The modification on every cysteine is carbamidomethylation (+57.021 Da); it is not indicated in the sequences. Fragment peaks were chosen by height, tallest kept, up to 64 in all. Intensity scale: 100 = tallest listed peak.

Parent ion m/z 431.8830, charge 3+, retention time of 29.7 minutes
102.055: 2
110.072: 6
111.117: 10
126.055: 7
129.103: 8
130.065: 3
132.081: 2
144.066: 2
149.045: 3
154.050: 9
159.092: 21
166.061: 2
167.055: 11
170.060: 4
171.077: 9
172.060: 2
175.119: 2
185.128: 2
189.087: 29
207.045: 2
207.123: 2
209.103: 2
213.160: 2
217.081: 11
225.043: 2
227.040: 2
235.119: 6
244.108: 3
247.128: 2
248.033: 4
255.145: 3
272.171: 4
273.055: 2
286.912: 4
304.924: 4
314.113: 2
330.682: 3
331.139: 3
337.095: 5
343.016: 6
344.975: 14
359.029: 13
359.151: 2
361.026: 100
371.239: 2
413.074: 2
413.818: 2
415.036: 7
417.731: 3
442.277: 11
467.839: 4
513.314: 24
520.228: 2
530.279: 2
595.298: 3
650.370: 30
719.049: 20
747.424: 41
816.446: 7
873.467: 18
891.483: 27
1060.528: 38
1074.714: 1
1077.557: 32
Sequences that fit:
1. SEWGSPHAAVPR | firm, 99%
Modifications: none; Molecular formula: C57H84N18O17; Calculated monoisotopic mass: 1292.6262 Da; Precursor mass error: +0.8 ppm; Matched intensity: 54%; Bonds covered: 10 of 11; Neutral mass: 1292.627 Da; Order taken from the database: S1-E2
Marked peaks:
102.055: 2 imm E
110.072: 6 imm H
111.117: 10 ?
126.055: 7 ?
129.103: 8 ?
130.065: 3 ?
132.081: 2 ?
144.066: 2 ?
149.045: 3 ?
154.050: 9 ?
159.092: 21 imm W
166.061: 2 ?
167.055: 11 ?
170.060: 4 ?
171.077: 9 ?
172.060: 2 ?
175.119: 2 y1
185.128: 2 ?
189.087: 29 a2
207.045: 2 ?
207.123: 2 int PH-CO
209.103: 2 int HA
213.160: 2 ?
217.081: 11 b2
225.043: 2 ?
227.040: 2 ?
235.119: 6 int PH
244.108: 3 int WG
247.128: 2 ?
248.033: 4 ?
255.145: 3 y2-NH3
272.171: 4 y2
273.055: 2 ?
286.912: 4 ?
304.924: 4 ?
314.113: 2 ?
330.682: 3 ?
331.139: 3 int WGS
337.095: 5 ?
343.016: 6 ?
344.975: 14 ?
359.029: 13 ?
359.151: 2 ?
361.026: 100 ?
371.239: 2 y3
413.074: 2 ?
413.818: 2 ?
415.036: 7 ?
417.731: 3 y8(2+)
442.277: 11 y4
467.839: 4 ?
513.314: 24 y5
520.228: 2 ?
530.279: 2 y10-H2O(2+)
595.298: 3 ?
650.370: 30 y6
719.049: 20 ?
747.424: 41 y7
816.446: 7 y8-H2O
873.467: 18 y9-H2O
891.483: 27 y9
1060.528: 38 y10-NH3
1074.714: 1 ?
1077.557: 32 y10

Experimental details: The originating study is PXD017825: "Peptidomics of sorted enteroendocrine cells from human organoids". Origin (species): Homo sapiens. Experimental condition: strain: hGLU-Venus ileal organoid line; material: FACS-sorted cells from ileal organoids; genotype: Venus knock-in at proglucagon locus; extract: peptide extract (acetonitrile precipitation, SPE, reduced and alkylated). The peptides went into the measurement without being digested by a protease. Recorded on Q Exactive.